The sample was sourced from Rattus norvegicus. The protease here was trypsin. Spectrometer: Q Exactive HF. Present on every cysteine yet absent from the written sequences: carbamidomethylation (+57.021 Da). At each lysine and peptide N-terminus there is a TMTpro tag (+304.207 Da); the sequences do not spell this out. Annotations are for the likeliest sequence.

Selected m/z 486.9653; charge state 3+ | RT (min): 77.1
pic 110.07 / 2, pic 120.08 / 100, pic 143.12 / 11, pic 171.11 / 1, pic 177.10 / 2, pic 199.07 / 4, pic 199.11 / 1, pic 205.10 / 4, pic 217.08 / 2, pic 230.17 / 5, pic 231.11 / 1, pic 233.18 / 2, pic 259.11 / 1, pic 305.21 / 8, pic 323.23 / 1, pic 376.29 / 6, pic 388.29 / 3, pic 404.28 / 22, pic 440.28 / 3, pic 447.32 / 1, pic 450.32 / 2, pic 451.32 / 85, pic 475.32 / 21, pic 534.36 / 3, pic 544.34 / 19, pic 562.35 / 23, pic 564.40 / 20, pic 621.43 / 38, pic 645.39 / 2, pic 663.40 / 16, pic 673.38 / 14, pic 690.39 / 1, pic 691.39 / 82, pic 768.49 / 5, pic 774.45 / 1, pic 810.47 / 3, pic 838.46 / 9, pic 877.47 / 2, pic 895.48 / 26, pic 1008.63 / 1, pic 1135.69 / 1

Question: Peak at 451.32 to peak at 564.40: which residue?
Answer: Peak-to-peak difference 113.08; matches leucine or isoleucine (L/I), residue mass 113.08.

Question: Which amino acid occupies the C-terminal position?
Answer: Lysine (K)

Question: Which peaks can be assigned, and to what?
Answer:
120.08  imm F
143.12  int GL-CO
171.11  int GL
177.10  int FG-CO
199.07  int SE-H2O
205.10  int FG
217.08  int SE
305.21  whole tag
376.29  a1
404.28  b1
447.32  a2
451.32  y1
475.32  b2
534.36  a3
544.34  b3-H2O
562.35  b3
564.40  y2
621.43  y3
663.40  a4
673.38  b4-H2O
691.39  b4
768.49  y4
810.47  a5
838.46  b5
877.47  b6-H2O
895.48  b6

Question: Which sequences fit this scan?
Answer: VASEFGLK
Conf.: 0.99

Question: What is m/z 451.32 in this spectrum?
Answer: Ion: y1. m/z: 451.32. Corresponds to the last residue (K), charge 1+.

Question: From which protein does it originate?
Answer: Cystathionine gamma-lyase (Cth, P18757), residues 123 to 130.

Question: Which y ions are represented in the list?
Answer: y1, y2, y3 and y4.

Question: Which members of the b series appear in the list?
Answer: b1, b2, b3, b4, b5 and b6.